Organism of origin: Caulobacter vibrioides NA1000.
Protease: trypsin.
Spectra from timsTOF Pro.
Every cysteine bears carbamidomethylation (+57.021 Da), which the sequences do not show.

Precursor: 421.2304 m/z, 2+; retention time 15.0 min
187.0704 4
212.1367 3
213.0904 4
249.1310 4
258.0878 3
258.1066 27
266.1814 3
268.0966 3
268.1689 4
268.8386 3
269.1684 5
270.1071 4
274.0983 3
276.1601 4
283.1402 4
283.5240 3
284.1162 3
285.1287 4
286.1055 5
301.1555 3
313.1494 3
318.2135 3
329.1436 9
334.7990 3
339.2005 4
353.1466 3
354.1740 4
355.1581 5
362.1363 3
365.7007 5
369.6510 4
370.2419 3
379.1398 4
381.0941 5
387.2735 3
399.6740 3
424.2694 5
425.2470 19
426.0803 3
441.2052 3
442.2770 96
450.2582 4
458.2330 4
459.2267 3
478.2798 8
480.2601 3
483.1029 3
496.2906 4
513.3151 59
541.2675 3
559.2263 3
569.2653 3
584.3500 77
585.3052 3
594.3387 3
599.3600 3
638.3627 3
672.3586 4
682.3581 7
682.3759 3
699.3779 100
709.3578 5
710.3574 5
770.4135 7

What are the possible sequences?
1. AADAAPGLR [very high, 99%]

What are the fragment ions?
y4 442.2770
y5 +A 513.3151
y6 +A 584.3500
y7 +D 699.3779
y8 +A 770.4135
b3 +AAD 258.1066
b4 +A 329.1436
y4-NH3 425.2470
y5-NH3 496.2906
y7-NH3 682.3581
AD internal 187.0704
APGL internal 339.2005
DAAP internal 355.1581

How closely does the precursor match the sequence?
With a calculated m/z of 421.2300, the error comes to +1.0 ppm.

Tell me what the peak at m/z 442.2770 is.
At m/z 442.2770: y4, corresponding to the last 4 residues (PGLR), charge 1+.

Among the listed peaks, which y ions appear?
y4, y5, y6, y7 and y8.